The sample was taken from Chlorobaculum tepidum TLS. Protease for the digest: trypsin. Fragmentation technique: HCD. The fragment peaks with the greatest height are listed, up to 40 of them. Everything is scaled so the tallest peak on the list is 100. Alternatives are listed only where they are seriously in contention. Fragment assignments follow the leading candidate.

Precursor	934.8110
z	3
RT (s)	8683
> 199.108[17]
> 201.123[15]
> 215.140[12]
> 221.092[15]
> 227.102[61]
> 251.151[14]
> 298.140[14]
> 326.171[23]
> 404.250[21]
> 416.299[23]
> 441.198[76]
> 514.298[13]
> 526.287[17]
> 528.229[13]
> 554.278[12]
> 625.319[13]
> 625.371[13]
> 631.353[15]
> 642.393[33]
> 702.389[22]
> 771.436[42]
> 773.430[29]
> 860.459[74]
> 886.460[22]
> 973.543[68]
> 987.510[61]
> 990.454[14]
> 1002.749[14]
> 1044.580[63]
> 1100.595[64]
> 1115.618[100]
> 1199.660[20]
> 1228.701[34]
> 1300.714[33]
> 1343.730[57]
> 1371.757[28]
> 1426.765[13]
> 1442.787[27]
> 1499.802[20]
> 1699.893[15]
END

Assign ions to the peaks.
416.299 = y3+, 642.393 = y5+, 771.436 = y6+, 886.460 = y7+, 987.510 = y8+, 1100.595 = y9+, 1199.660 = y10+, 1300.714 = y11+, 1371.757 = y12+, 1442.787 = y13+, 1499.802 = y14+, 1699.893 = y16+, 221.092 = b2+, 990.454 = b10+, 625.371 = y5-NH3+, 298.140 = internal PEA

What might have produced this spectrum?
YGNSPEATGLIEAGAATVITDEPELRK [0.99]

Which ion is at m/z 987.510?
m/z 987.510 is assigned as y8+, that is, the last 8 residues (TDEPELRK), charge 1+.

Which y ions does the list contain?
y3, y5, y6, y7, y8, y9, y10, y11, y12, y13, y14 and y16.

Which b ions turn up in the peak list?
b2 and b10.